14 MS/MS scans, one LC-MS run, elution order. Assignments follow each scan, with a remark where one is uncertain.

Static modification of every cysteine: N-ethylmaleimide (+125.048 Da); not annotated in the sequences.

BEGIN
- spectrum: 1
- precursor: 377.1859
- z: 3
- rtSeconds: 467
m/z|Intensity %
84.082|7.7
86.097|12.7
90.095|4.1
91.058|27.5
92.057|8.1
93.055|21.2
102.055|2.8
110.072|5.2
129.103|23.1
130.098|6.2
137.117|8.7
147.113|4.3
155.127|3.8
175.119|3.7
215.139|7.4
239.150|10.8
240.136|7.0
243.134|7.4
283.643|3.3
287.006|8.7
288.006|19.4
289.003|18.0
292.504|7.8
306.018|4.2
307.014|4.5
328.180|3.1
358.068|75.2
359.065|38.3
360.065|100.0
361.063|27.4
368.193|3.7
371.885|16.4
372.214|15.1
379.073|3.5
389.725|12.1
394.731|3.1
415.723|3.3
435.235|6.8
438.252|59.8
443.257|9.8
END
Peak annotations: no ion series assigned
Leading candidate: no peptide assigned

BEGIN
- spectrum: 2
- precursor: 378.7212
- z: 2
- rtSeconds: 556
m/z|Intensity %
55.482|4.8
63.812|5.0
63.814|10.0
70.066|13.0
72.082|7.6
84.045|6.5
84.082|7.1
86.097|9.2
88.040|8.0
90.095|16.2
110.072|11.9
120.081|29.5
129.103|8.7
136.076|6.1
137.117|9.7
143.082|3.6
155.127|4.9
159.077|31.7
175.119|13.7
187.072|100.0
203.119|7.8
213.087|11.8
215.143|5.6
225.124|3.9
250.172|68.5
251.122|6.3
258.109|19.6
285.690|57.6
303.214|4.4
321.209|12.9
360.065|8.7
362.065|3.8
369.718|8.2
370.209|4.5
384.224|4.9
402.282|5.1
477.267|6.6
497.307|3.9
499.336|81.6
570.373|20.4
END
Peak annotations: 175.119 [y1 +R], 303.214 [y2 +K], 402.282 [y3 +V], 499.336 [y4 +P], 250.172 [y4²⁺], 570.373 [y5 +A], 285.690 [y5²⁺], 321.209 [y6²⁺ +A], 187.072 [b2 +DA], 258.109 [b3 +A], 88.040 [a1], 159.077 [a2], 369.718 [parent-H2O²⁺], 370.209 [parent-NH3²⁺], 143.082 [internal AA], 70.066 [imm. P], 72.082 [imm. V], 84.082 [imm. K-NH3]
Leading candidate: DAAPVKR
Chance of being right: 0.95
Lower-ranked matches: none found
Mods: none; Elemental formula: C32H57N11O10; Precursor mass error: -1.5 ppm; Explained intensity: 72%

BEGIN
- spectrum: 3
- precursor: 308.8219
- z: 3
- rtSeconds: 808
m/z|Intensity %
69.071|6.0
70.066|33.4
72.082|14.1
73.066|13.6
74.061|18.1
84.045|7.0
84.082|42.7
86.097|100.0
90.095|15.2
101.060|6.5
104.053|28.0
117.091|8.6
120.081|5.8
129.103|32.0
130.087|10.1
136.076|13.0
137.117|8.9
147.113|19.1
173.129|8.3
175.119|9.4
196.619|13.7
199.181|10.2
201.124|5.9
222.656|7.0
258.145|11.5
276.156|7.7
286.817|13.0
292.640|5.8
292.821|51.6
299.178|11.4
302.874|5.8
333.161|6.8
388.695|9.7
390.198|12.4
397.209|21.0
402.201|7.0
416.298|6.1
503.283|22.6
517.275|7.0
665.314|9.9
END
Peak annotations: 147.113 [y1 +K], 74.061 [y1²⁺], 276.156 [y2 +E], 665.314 [y5 +PEY], 333.161 [y5²⁺], 397.209 [y6²⁺ +K], 129.103 [y1-H2O], 130.087 [y1-NH3], 258.145 [y2-H2O], 388.695 [y6-NH3²⁺], 70.066 [imm. P], 84.045 [imm. E-H2O], 84.082 [imm. K-NH3], 104.053 [imm. M], 136.076 [imm. Y]
Leading candidate: MKPEYEK
Chance of being right: 0.75
Lower-ranked matches: none found

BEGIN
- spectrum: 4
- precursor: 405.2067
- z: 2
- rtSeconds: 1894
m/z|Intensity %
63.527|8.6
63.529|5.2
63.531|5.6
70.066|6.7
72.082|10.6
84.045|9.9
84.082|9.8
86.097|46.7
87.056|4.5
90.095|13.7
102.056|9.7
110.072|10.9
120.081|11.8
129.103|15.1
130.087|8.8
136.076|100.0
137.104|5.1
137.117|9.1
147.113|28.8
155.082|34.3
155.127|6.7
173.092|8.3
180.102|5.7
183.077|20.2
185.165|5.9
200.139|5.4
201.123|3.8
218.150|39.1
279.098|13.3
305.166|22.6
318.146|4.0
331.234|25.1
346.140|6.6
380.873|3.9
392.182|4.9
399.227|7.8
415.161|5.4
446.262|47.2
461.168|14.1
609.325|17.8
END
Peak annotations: 147.113 [y1 +K], 218.150 [y2 +A], 331.234 [y3 +L], 446.262 [y4 +D], 609.325 [y5 +Y], 305.166 [y5²⁺], 129.103 [y1-H2O], 130.087 [y1-NH3], 200.139 [y2-H2O], 201.123 [y2-NH3], 183.077 [b2-H2O], 346.140 [b3-H2O], 461.168 [b4-H2O], 102.056 [a1], 173.092 [a2], 279.098 [internal YD], 392.182 [internal YDL], 84.045 [imm. E-H2O], 84.082 [imm. K-NH3], 86.097 [imm. L/I], 136.076 [imm. Y]
Leading candidate: EAYDLAK
Chance of being right: 0.90
Lower-ranked matches: none found
Mods: none; Elemental formula: C36H56N8O13; Precursor mass error: +2.7 ppm; Explained intensity: 73%

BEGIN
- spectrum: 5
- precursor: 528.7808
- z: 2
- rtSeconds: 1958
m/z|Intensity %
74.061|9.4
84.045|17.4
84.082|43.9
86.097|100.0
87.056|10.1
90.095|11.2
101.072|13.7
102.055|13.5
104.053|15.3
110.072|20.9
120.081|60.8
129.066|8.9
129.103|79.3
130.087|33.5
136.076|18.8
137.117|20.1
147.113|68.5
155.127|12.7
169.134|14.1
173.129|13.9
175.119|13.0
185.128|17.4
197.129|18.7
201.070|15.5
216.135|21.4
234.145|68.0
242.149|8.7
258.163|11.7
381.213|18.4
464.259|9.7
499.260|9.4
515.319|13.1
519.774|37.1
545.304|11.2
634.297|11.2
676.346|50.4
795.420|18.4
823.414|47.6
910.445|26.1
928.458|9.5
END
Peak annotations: 147.113 [y1 +K], 234.145 [y2 +S], 381.213 [y3 +F], 545.304 [b5], 676.346 [b6 +M], 823.414 [b7 +F], 910.445 [b8 +S], 129.103 [y1-H2O], 130.087 [y1-NH3], 216.135 [y2-H2O], 795.420 [a7], 519.774 [parent-H2O²⁺], 74.061 [imm. T], 84.082 [imm. K-NH3], 104.053 [imm. M], 120.081 [imm. F]
Leading candidate: RVTTSMFSK
Chance of being right: 0.80
Lower-ranked matches: none found

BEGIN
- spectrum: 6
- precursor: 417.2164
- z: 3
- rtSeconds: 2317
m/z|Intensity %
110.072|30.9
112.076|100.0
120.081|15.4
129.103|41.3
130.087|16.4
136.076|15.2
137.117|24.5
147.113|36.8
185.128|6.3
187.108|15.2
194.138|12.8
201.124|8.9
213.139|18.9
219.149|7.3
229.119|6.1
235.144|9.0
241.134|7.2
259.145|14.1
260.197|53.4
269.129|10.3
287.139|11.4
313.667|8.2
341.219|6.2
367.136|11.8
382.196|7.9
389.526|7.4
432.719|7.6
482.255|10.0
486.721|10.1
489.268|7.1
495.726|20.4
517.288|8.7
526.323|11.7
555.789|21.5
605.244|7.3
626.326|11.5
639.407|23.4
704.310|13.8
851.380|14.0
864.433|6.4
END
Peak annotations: no ion series assigned
Leading candidate: no confident match

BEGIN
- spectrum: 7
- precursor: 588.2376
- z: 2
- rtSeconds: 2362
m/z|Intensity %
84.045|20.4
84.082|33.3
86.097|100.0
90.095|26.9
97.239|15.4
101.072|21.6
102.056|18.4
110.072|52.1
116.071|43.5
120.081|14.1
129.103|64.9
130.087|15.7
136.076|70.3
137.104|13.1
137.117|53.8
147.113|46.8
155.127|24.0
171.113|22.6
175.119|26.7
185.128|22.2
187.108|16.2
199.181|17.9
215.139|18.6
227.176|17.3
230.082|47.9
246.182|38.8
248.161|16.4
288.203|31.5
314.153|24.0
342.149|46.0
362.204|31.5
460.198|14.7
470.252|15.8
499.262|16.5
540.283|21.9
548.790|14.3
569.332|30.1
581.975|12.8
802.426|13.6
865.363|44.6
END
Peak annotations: 175.119 [y1 +R], 460.198 [y3 +GC], 865.363 [y6 +NYQ], 84.045 [imm. Q-NH3], 101.072 [imm. Q], 136.076 [imm. Y]
Leading candidate: YM(ox)NYQGCR
Chance of being right: 0.40
Lower-ranked matches: none found

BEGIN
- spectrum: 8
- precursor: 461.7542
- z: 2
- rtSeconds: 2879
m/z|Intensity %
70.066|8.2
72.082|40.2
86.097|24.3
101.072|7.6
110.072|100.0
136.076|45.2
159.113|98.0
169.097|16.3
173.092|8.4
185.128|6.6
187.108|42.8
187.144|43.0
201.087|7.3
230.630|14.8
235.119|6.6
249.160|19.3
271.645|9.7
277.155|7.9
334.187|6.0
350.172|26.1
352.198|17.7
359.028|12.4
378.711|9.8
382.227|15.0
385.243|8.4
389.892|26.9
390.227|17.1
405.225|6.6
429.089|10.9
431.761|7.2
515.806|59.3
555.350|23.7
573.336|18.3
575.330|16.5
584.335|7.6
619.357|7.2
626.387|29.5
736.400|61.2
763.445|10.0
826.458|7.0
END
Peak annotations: 230.630 [y4²⁺], 573.336 [y5 +L], 736.400 [y6 +Y], 187.108 [b2 +SV], 350.172 [b3 +Y], 169.097 [b2-H2O], 159.113 [a2], 249.160 [internal YL-CO], 277.155 [internal YL], 70.066 [imm. P], 72.082 [imm. V], 86.097 [imm. L/I], 136.076 [imm. Y]
Leading candidate: SVYLPSTR
Chance of being right: 0.45
Lower-ranked matches: none found

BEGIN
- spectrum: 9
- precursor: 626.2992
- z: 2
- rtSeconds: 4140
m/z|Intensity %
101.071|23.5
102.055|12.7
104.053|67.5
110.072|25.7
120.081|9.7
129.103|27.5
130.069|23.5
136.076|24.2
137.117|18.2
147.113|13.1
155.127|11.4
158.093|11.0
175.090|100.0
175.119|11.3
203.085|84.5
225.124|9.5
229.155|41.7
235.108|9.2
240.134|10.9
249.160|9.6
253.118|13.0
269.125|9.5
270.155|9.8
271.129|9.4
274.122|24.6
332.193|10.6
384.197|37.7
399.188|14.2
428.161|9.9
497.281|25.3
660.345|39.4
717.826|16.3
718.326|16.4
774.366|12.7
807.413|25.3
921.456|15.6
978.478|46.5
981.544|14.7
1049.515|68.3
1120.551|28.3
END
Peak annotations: no ion series assigned
Leading candidate: no confident match

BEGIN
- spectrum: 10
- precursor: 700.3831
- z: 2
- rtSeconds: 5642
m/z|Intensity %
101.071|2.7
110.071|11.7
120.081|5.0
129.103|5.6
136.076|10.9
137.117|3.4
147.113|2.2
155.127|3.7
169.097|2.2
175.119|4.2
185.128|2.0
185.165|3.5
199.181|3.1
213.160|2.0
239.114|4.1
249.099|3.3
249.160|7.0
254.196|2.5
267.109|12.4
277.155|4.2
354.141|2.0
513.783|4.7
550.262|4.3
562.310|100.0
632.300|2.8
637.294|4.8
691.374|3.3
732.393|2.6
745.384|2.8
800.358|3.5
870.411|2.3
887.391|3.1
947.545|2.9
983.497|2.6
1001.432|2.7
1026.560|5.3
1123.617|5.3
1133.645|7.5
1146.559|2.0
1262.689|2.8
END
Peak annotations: 175.119 [y1 +R], 632.300 [y6], 745.384 [y7 +L], 1026.560 [y10 +PAL], 513.783 [y10²⁺], 1123.617 [y11 +P], 562.310 [y11²⁺], 277.155 [b2 +YL], 249.160 [a2], 691.374 [parent-H2O²⁺], 169.097 [internal PA], 185.128 [internal AL], 136.076 [imm. Y]
Leading candidate: YLPPALLSSPGER
Chance of being right: 0.80
Lower-ranked matches: none found

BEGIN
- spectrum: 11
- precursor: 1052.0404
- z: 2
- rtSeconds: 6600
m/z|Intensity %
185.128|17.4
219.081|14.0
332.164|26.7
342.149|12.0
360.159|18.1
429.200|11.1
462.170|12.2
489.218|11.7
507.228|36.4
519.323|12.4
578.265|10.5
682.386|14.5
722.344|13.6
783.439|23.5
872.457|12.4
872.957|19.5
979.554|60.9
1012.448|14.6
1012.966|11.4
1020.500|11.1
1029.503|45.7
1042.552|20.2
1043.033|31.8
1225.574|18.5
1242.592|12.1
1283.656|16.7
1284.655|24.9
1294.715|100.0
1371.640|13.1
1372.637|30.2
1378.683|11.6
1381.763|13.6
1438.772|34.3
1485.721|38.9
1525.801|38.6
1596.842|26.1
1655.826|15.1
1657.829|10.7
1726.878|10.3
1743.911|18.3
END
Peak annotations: no ion series assigned
Leading candidate: unassigned

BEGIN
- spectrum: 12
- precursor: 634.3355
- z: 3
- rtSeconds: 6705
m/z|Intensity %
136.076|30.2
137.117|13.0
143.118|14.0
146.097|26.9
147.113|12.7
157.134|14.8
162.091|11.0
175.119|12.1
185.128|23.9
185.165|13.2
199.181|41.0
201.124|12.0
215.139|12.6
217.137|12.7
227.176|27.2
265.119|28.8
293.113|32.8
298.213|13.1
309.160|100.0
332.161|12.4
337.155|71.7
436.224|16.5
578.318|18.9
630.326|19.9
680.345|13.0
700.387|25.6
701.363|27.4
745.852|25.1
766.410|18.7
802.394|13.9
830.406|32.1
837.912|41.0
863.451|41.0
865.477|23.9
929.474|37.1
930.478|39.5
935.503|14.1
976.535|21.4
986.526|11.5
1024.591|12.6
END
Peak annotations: 147.113 [y1 +K], 986.526 [y9], 745.852 [y12²⁺ +FCE], 802.394 [y13²⁺ +I], 837.912 [y14²⁺ +A], 227.176 [b2 +IL], 298.213 [b3 +A], 199.181 [a2]
Leading candidate: ILAIFCEPGSREEALK
Chance of being right: 0.85
Lower-ranked matches: none found
Mods: only the fixed ones; Elemental formula: C85H137N21O26S; Precursor mass error: +4.3 ppm; Explained intensity: 19%

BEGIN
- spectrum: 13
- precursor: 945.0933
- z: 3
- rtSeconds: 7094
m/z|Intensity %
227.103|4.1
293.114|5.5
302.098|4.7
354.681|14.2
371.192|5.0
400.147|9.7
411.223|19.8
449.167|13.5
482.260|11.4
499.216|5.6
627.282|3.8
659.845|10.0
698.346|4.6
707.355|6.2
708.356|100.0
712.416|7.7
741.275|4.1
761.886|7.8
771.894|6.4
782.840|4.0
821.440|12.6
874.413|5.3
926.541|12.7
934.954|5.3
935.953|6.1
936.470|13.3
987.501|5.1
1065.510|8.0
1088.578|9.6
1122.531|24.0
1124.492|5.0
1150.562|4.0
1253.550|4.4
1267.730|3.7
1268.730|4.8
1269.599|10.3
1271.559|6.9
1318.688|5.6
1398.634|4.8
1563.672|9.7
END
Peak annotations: no ion series assigned
Leading candidate: unknown

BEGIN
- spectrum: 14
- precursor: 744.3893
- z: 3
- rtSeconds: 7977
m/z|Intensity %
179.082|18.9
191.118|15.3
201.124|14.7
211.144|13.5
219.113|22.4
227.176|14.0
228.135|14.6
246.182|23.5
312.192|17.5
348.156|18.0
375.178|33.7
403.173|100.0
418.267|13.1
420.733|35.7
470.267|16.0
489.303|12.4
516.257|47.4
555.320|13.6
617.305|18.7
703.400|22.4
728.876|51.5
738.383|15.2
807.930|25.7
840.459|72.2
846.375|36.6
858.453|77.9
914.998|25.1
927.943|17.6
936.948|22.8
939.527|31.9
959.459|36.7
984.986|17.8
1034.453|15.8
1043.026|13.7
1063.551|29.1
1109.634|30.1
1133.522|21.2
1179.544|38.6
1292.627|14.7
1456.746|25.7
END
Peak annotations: no ion series assigned
Leading candidate: no reliable match

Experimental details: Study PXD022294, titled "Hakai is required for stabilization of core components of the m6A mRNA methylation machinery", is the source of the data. The analysed material came from Drosophila melanogaster. Digestion protease: trypsin. The instrument in this experiment was Q Exactive Plus; ions were fragmented by HCD.